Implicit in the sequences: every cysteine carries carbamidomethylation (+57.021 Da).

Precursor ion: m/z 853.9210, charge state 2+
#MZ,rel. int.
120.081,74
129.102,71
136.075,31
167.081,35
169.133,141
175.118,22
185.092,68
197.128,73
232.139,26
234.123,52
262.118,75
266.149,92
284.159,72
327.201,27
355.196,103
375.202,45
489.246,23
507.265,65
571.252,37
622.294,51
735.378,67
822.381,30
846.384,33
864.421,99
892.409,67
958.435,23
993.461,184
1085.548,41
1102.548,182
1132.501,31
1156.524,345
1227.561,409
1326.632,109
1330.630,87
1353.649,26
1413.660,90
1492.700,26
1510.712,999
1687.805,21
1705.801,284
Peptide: PVPSVAYEELDFQGR (99%)
Modified residues: none
Backbone bonds with an ion: 12 of 14
Neutral mass: 1705.827 Da
Termini: one end was not made by the enzyme
Peak assignments: 1510.712 (y13), 1227.561 (y10), 1156.524 (y9), 993.461 (y8), 169.133 (a2), 1326.632 (y11), 355.196 (int PSVA), 864.421 (y7), 266.149 (int VPS-H2O), 1413.660 (y12), 120.081 (imm. F), 197.128 (b2), 284.159 (int VPS), 185.092 (int PS), 735.378 (y6), 507.265 (y4), 622.294 (y5), 1085.548 (b10), 167.081 (int PS-H2O), 136.075 (imm. Y), 1492.700 (y13-H2O), 232.139 (y2), 175.118 (y1)

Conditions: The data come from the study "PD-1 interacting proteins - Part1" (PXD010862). Origin (species): Mus musculus. Peptides were generated by digestion with trypsin. These spectra were measured on Orbitrap Fusion Lumos. Fragments with a clear isotope pattern were recalculated as singly charged ions.